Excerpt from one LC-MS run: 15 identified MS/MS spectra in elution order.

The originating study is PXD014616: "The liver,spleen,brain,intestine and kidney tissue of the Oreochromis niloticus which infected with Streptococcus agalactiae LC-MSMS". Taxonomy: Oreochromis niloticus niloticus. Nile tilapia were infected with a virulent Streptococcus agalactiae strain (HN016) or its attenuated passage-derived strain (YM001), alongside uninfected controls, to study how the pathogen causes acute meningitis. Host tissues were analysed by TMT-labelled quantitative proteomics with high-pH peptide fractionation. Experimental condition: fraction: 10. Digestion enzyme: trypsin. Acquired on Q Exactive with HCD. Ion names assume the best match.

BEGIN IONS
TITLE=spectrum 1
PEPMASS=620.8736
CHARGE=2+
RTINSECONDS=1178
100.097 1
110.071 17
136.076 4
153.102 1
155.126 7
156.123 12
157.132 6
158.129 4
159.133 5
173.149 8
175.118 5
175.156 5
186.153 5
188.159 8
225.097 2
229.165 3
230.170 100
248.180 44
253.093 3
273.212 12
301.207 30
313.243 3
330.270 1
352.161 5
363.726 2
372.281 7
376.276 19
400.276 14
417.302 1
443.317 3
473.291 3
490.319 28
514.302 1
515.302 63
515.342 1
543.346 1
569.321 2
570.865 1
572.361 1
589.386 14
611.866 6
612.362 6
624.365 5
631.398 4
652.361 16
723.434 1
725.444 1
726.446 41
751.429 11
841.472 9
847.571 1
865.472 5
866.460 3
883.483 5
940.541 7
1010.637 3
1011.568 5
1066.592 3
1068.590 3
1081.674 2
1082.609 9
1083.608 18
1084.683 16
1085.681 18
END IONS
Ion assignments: y1 (376.28); y2 (490.32); y3 (589.39); y4 (726.45); y4++ (363.73); y5 (841.47); y6 (940.54); b1 (301.21); b2 (400.28); b3 (515.30); b4 (652.36); b5 (751.43); b6 (865.47); y2-NH3 (473.29); y3-NH3 (572.36); a1 (273.21); a2 (372.28); a4 (624.37); a5 (723.43); prec-H2O++ (611.87); prec-NH3++ (612.36); int(DH-CO) (225.10); int(DH) (253.09); int(VDH) (352.16); immonium H (110.07); whole tag (230.17)
ID: [TMT6plex]-AVDHVNK[TMT6plex] - very high
Mass error: -1.2 ppm; Explained intensity: 65%; Measured neutral mass: 1239.733 Da

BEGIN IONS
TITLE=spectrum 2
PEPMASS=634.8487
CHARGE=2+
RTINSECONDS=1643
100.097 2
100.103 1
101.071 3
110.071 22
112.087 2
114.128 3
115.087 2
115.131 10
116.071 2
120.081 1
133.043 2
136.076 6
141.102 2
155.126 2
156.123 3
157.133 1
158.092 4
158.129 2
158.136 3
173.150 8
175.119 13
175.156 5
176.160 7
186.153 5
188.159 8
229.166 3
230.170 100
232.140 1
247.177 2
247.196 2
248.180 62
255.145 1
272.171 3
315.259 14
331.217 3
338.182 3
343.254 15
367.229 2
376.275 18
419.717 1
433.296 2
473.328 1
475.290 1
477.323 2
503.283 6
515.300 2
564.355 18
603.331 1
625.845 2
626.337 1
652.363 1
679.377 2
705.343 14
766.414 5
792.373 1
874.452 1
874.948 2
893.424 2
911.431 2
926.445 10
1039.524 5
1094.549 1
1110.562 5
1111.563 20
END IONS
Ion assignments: y1 (376.28); y2 (477.32); y3 (564.36); y4 (679.38); y5 (766.41); y6 (926.45); b1 (343.25); b2 (503.28); b4 (705.34); b5 (792.37); b6 (893.42); a1 (315.26); a2 (475.29); prec-H2O++ (625.85); prec-NH3++ (626.34); immonium C(cam) (133.04); whole tag (230.17)
ID: [TMT6plex]-IC[Carbamidomethyl]SDSTK[TMT6plex] - very high
Mass error: -1.5 ppm; Explained intensity: 46%; Measured neutral mass: 1267.683 Da

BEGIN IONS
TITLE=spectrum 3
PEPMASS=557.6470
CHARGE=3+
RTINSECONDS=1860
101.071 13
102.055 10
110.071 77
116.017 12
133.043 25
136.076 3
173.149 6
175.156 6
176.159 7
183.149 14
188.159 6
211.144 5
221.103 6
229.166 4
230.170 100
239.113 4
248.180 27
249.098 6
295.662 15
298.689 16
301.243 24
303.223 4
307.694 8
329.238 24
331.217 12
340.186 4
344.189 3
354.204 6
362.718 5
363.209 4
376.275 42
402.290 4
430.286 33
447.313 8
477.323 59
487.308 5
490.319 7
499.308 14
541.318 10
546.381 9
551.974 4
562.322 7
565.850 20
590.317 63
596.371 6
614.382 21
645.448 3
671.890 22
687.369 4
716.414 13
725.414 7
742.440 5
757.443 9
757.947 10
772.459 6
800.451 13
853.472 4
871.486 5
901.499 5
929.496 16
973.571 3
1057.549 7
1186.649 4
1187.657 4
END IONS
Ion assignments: y1 (376.28); y2 (477.32); y3 (614.38); y3++ (307.69); y4 (742.44); y5 (871.49); y7++ (541.32); b1 (331.22); b2 (430.29); b3 (590.32); b4 (687.37); b5 (800.45); b6 (929.50); b7 (1057.55); y3-H2O (596.37); y3-H2O++ (298.69); y4-NH3 (725.41); y4-H2O++ (362.72); y4-NH3++ (363.21); y5-H2O (853.47); a1 (303.22); a2 (402.29); a3 (562.32); a5 (772.46); a6 (901.50); prec-NH3+++ (551.97); int(PL-CO) (183.15); int(PL) (211.14); int(HT-H2O) (221.10); int(HT) (239.11); int(PLE) (340.19); immonium Q (101.07); immonium E (102.06); immonium H (110.07); immonium C(cam) (133.04); whole tag (230.17)
ID: [TMT6plex]-TVC[Carbamidomethyl]PLEQHTK[TMT6plex] - very high
Mass error: -2.1 ppm; Explained intensity: 69%; Measured neutral mass: 1669.919 Da

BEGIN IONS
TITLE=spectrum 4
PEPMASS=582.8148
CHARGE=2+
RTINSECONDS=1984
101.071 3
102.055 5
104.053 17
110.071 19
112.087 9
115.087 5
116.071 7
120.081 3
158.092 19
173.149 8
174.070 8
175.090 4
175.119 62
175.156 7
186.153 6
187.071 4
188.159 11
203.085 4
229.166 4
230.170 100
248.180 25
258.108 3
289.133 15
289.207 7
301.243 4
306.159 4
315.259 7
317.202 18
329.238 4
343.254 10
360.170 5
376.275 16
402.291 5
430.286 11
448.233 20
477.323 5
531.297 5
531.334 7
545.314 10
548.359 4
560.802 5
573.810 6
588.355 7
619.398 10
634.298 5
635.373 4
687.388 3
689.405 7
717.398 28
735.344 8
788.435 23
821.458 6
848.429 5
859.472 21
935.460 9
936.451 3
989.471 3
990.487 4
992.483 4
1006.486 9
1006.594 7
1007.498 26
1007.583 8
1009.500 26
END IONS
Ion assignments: y1 (175.12); y2 (306.16); y4 (448.23); y6 (634.30); y7 (735.34); y8 (848.43); b1 (317.20); b2 (430.29); b3 (531.33); b4 (588.36); b5 (717.40); b6 (788.44); b7 (859.47); y1-NH3 (158.09); y2-NH3 (289.13); y3-NH3 (360.17); a1 (289.21); a2 (402.29); a5 (689.41); prec-H2O++ (573.81); int(AM-CO) (175.09); int(GE) (187.07); int(AM) (203.09); int(GEA) (258.11); immonium E (102.06); immonium M (104.05); immonium R-NH3 (112.09); whole tag (230.17)
ID: [TMT6plex]-SLTGEAAMR - very high
Mass error: -1.8 ppm; Explained intensity: 59%; Measured neutral mass: 1163.615 Da

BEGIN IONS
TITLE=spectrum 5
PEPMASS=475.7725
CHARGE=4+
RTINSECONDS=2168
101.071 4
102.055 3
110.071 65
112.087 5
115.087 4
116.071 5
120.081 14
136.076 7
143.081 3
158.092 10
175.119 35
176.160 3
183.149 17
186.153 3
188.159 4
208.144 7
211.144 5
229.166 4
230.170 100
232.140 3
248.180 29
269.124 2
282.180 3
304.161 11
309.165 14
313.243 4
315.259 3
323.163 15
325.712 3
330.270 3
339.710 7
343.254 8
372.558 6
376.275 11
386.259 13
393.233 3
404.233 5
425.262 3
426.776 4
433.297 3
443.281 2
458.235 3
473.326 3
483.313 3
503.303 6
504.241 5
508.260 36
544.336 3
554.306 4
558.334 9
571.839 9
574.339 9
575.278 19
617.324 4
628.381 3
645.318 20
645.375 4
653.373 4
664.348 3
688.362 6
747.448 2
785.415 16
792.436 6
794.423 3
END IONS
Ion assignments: y1 (175.12); y2 (304.16); y4 (504.24); y5 (575.28); y6 (688.36); y7 (785.42); y8++ (571.84); y9++ (628.38); b1 (393.23); b2 (508.26); b3 (645.32); b3++ (323.16); b5++ (558.33); b5+++ (372.56); y1-NH3 (158.09); a3 (617.32); int(AA-CO) (115.09); int(AA) (143.08); int(PI-CO) (183.15); int(PI) (211.14); int(PIA) (282.18); immonium E (102.06); immonium H (110.07); immonium R-NH3 (112.09); immonium Y (136.08); whole tag (230.17)
ID: [TMT6plex]-YDHLK[TMT6plex]PIAAEER - very high
Mass error: -0.6 ppm; Explained intensity: 66%; Measured neutral mass: 1899.061 Da

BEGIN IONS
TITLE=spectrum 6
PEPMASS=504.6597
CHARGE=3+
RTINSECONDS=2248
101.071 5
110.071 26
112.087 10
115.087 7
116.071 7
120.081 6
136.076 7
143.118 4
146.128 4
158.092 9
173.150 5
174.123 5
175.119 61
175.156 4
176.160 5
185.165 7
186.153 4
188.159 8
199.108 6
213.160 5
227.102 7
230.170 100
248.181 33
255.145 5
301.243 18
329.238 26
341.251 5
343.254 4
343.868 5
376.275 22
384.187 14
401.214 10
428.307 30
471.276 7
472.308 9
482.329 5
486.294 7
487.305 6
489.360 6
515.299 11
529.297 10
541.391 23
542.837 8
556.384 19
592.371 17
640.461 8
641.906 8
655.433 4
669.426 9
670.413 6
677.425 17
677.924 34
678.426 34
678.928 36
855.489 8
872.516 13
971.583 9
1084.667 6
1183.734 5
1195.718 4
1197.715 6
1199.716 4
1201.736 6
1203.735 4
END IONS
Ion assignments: y1 (175.12); y3 (401.21); y6 (872.52); y7 (971.58); y7++ (486.29); y8 (1084.67); y8++ (542.84); y9 (1183.73); y9++ (592.37); b1 (329.24); b2 (428.31); b3 (541.39); b4 (640.46); b7++ (556.38); b9++ (669.43); y1-NH3 (158.09); y3-NH3 (384.19); y6-NH3 (855.49); a1 (301.24); int(GGK[TMT6plex]) (472.31); immonium R-NH3 (112.09); whole tag (230.17)
ID: [TMT6plex]-VVLVGGK[TMT6plex]PER - very high
Mass error: -1.9 ppm; Explained intensity: 51%; Measured neutral mass: 1510.957 Da

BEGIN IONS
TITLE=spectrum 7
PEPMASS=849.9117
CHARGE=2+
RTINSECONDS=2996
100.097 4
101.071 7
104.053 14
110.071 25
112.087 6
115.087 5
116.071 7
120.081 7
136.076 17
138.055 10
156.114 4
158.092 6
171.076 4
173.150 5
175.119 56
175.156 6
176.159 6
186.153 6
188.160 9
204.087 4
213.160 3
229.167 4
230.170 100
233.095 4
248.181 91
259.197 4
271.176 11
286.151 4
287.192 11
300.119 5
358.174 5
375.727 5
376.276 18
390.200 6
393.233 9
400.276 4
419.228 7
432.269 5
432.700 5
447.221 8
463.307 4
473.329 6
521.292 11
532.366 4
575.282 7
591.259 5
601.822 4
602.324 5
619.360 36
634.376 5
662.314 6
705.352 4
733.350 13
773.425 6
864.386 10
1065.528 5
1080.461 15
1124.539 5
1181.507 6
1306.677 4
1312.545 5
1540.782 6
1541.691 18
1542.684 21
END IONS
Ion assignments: y1 (175.12); y5 (619.36); y10 (1124.54); b1 (287.19); b2 (447.22); b3 (575.28); b4 (662.31); b5 (733.35); b6 (864.39); b8 (1080.46); b9 (1181.51); b10 (1312.55); y1-NH3 (158.09); y2-NH3 (271.18); y5-NH3 (602.32); a1 (259.20); a2 (419.23); a5 (705.35); immonium Q (101.07); immonium M (104.05); immonium R-NH3 (112.09); whole tag (230.17)
ID: [TMT6plex]-GC[Carbamidomethyl]QSAMTDTMVLR - very high
Mass error: -0.8 ppm; Explained intensity: 47%; Measured neutral mass: 1697.809 Da

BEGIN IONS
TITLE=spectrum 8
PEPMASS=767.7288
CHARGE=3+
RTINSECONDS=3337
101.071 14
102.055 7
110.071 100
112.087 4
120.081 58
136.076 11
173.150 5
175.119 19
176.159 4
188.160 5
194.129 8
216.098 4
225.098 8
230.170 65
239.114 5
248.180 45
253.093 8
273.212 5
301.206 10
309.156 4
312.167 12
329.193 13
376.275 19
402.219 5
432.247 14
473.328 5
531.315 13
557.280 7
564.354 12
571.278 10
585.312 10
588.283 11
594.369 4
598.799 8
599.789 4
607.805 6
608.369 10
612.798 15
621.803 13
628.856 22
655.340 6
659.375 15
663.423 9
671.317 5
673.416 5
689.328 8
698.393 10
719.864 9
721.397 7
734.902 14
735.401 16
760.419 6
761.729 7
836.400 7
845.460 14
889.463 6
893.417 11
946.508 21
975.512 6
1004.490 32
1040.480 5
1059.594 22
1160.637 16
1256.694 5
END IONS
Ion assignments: y1 (175.12); y3 (329.19); y5 (585.31); y6 (698.39); y7 (845.46); y8 (946.51); y9 (1059.59); y10 (1160.64); b1 (301.21); b2 (432.25); b3 (531.32); b4 (659.38); b5 (760.42); b6 (889.46); b7 (1004.49); b8++ (571.28); b9++ (621.80); y3-NH3 (312.17); b9-H2O++ (612.80); b11-H2O++ (719.86); a1 (273.21); prec-H2O+++ (761.73); int(DH-CO) (225.10); int(HT) (239.11); int(DH) (253.09); immonium Q (101.07); immonium E (102.06); immonium H (110.07); immonium R-NH3 (112.09); immonium F (120.08); whole tag (230.17)
ID: [TMT6plex]-AMVQTEDHTLTFIQQPGR - very high
Mass error: -6.1 ppm; Explained intensity: 65%; Measured neutral mass: 2300.165 Da

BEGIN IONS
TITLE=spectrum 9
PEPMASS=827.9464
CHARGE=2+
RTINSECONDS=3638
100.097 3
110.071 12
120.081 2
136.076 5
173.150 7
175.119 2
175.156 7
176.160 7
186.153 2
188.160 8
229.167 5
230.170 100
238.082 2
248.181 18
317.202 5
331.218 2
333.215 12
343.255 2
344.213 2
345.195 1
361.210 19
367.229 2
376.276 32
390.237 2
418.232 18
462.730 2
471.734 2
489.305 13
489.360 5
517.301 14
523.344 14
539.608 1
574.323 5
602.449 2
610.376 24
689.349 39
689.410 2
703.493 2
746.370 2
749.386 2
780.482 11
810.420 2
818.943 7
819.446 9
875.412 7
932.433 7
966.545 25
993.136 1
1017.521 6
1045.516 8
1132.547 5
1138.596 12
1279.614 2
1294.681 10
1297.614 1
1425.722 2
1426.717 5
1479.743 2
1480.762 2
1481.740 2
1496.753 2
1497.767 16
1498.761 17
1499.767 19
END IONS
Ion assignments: y1 (376.28); y2 (523.34); y3 (610.38); y5 (780.48); y7 (966.55); y9 (1138.60); y11 (1294.68); b1 (361.21); b2 (418.23); b3 (517.30); b4 (574.32); b5 (689.35); b6 (746.37); b7 (875.41); b8 (932.43); b9 (1045.52); b10 (1132.55); b11 (1279.61); a1 (333.22); a2 (390.24); a3 (489.31); a9 (1017.52); prec-H2O++ (818.94); immonium F (120.08); whole tag (230.17); prec-H2O++ 13C (819.45)
ID: [TMT6plex]-MGVGDGEGISFK[TMT6plex] - very high
Mass error: -1.2 ppm; Explained intensity: 69%; Measured neutral mass: 1653.878 Da

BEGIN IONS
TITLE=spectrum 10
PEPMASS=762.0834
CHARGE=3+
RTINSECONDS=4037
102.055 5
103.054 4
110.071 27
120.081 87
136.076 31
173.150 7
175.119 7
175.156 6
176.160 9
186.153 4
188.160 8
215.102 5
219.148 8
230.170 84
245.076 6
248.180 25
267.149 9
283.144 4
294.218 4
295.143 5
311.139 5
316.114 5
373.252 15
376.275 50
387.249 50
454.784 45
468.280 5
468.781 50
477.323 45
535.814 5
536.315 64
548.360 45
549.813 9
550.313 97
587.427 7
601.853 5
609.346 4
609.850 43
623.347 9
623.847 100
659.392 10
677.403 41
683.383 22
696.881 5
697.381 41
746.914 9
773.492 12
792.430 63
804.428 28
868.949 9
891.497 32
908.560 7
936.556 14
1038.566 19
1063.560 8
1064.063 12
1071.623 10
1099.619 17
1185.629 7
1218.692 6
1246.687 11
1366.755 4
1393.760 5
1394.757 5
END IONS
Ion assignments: y1 (376.28); y2 (477.32); y3 (548.36); y4 (677.40); y5 (792.43); y6 (891.50); y7 (1038.57); y8 (1185.63); b1 (587.43); b1++ (294.22); b3 (773.49); b3++ (387.25); b4 (936.56); b4++ (468.78); b5 (1099.62); b5++ (550.31); b6 (1246.69); b6++ (623.85); b7 (1393.76); b7++ (697.38); b8++ (746.91); b9++ (804.43); b10++ (868.95); y4-H2O (659.39); a4 (908.56); a5 (1071.62); a6 (1218.69); int(VD) (215.10); int(DE) (245.08); int(FF-CO) (267.15); int(YF-CO) (283.14); int(FF) (295.14); int(YF) (311.14); int(DEA) (316.11); immonium E (102.06); immonium F (120.08); immonium Y (136.08); whole tag (230.17); b7 13C (1394.76)
ID: [TMT6plex]-K[TMT6plex]GEYYFFVDEATK[TMT6plex] - very high
Mass error: -4.9 ppm; Explained intensity: 74%; Measured neutral mass: 2283.228 Da

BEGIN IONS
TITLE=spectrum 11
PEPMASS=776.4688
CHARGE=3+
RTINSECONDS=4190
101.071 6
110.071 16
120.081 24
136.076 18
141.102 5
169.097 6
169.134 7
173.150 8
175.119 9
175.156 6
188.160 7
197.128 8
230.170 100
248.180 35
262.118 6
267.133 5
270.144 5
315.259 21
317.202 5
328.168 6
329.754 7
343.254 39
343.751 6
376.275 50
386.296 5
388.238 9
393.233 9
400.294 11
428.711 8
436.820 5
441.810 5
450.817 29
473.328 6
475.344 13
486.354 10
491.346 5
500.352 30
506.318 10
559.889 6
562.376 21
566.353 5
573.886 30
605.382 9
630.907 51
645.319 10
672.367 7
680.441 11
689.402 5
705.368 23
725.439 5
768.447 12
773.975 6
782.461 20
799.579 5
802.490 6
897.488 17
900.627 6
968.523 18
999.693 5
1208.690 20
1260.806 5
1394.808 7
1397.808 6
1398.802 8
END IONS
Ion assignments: y1 (376.28); y2 (475.34); y3 (562.38); y4 (725.44); y5 (782.46); y6 (897.49); y7 (968.52); b2++ (343.75); b3 (799.58); b3++ (400.29); b4 (900.63); b4++ (450.82); b5 (999.69); b5++ (500.35); b6++ (573.89); b7 (1260.81); b7++ (630.91); b8++ (680.44); b4-H2O++ (441.81); b5-H2O++ (491.35); int(FN) (262.12); immonium F (120.08); immonium Y (136.08); whole tag (230.17)
ID: [TMT6plex]-K[TMT6plex]VITVFNVADGYSVK[TMT6plex] - very high
Mass error: -1.0 ppm; Explained intensity: 56%; Measured neutral mass: 2326.385 Da

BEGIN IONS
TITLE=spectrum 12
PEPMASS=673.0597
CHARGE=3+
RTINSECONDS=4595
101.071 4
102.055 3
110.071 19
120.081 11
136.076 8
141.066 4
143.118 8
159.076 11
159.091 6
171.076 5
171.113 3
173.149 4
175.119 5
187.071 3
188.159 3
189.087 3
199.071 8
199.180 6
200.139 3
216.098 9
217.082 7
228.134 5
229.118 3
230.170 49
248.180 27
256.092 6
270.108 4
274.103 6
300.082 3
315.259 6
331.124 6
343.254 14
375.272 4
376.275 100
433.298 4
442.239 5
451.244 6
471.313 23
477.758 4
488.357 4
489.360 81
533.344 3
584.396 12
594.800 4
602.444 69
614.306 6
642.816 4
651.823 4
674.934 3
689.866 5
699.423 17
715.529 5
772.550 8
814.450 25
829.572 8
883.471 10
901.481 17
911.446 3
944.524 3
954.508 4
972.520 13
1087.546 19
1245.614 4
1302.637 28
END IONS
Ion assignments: y1 (376.28); y2 (489.36); y3 (602.44); y4 (715.53); y5 (772.55); y6 (829.57); b1 (343.25); b2 (471.31); b3 (584.40); b4 (699.42); b5 (814.45); b6 (901.48); b7 (972.52); b8 (1087.55); b10 (1245.61); b11 (1302.64); b6-H2O (883.47); b7-H2O (954.51); a1 (315.26); a7 (944.52); int(SA-H2O) (141.07); int(GI-CO) (143.12); int(SA) (159.08); int(GI) (171.11); int(AD) (187.07); int(DT-CO) (189.09); int(DT-H2O) (199.07); int(TGG) (216.10); int(DT) (217.08); int(GGI) (228.13); int(LD) (229.12); int(DSA-H2O) (256.09); int(DSA) (274.10); int(DTGG) (331.12); immonium Q (101.07); whole tag (230.17)
ID: [TMT6plex]-LQLDDSADTGGILLK[TMT6plex] - very high
Mass error: +3.2 ppm; Explained intensity: 78%; Measured neutral mass: 2016.157 Da

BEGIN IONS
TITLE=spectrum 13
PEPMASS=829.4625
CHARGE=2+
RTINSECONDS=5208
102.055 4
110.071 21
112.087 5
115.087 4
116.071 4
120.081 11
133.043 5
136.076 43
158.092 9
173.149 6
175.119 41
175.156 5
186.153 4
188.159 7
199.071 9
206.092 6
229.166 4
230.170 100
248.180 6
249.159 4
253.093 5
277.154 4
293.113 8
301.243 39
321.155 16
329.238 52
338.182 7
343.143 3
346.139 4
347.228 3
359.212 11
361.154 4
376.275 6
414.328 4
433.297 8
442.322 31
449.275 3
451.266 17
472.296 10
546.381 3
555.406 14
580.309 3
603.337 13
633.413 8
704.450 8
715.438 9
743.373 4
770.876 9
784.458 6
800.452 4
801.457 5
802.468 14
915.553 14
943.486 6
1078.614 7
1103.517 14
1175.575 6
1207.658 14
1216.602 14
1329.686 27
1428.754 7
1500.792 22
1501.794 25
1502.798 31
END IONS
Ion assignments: y1 (175.12); y2 (338.18); y3 (451.27); y4 (580.31); y5 (743.37); y7 (943.49); y8 (1103.52); y9 (1216.60); y10 (1329.69); b1 (329.24); b2 (442.32); b3 (555.41); b4 (715.44); b5 (802.47); b6 (915.55); b7 (1078.61); b8 (1207.66); y1-NH3 (158.09); y2-NH3 (321.16); b5-H2O (784.46); a1 (301.24); a2 (414.33); int(LY-CO) (249.16); int(LY) (277.15); int(YE) (293.11); int(LC[Carbamidomethyl]S-H2O) (343.14); int(LC[Carbamidomethyl]S) (361.15); immonium E (102.06); immonium R-NH3 (112.09); immonium C(cam) (133.04); immonium Y (136.08); whole tag (230.17)
ID: [TMT6plex]-VLLC[Carbamidomethyl]SLYEIYR - very high
Mass error: -0.5 ppm; Explained intensity: 66%; Measured neutral mass: 1656.910 Da

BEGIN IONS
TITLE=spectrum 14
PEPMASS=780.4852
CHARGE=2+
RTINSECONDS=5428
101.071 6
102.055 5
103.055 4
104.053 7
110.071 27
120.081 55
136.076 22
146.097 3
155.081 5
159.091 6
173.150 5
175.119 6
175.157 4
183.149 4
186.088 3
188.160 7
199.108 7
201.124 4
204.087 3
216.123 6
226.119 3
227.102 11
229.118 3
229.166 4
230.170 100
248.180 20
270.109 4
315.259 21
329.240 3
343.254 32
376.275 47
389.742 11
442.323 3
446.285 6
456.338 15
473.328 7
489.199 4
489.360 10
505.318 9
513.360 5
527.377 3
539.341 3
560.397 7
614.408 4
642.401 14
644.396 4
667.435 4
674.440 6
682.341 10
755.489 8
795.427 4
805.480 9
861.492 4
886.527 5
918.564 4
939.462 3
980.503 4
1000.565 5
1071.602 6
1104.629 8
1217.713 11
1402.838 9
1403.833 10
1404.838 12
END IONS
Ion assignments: y1 (376.28); y2 (489.36); y3 (560.40); y4 (674.44); y5 (805.48); y6 (918.56); y8 (1104.63); y9 (1217.71); b1 (343.25); b2 (456.34); b3 (513.36); b4 (642.40); b5 (755.49); b6 (886.53); b7 (1000.57); b8 (1071.60); a1 (315.26); a4 (614.41); immonium E (102.06); immonium M (104.05); whole tag (230.17)
ID: [TMT6plex]-ILGEIMNALK[TMT6plex] - very high
Mass error: +2.3 ppm; Explained intensity: 49%; Measured neutral mass: 1558.956 Da

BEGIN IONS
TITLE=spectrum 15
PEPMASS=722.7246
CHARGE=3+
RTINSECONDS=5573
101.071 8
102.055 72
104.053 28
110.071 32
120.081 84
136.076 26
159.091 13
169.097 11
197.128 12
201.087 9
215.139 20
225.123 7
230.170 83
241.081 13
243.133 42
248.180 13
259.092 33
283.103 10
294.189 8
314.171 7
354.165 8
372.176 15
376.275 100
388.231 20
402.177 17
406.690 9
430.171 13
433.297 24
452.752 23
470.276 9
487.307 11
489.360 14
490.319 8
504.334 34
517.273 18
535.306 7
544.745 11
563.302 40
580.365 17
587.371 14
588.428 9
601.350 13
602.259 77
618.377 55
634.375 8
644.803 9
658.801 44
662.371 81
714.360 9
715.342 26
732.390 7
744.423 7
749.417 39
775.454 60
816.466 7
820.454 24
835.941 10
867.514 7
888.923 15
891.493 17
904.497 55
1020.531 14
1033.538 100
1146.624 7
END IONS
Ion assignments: y1 (376.28); y2 (504.33); y3 (618.38); y4 (749.42); y5 (820.45); y6 (891.49); y7 (1020.53); b3 (563.30); b4 (662.37); b5 (775.45); b6 (904.50); b7 (1033.54); b8 (1146.62); y2-NH3 (487.31); y3-NH3 (601.35); y4-NH3 (732.39); a3 (535.31); a4 (634.38); int(EA) (201.09); int(LE-CO) (215.14); int(LE-H2O) (225.12); int(EE-H2O) (241.08); int(LE) (243.13); int(EE) (259.09); int(IEA) (314.17); int(LEE-H2O) (354.17); int(LEE) (372.18); immonium Q (101.07); immonium E (102.06); immonium M (104.05); immonium F (120.08); whole tag (230.17)
ID: [TMT6plex]-GFEVLEEIEAAMNQK[TMT6plex] - very high
Mass error: +3.5 ppm; Explained intensity: 67%; Measured neutral mass: 2165.152 Da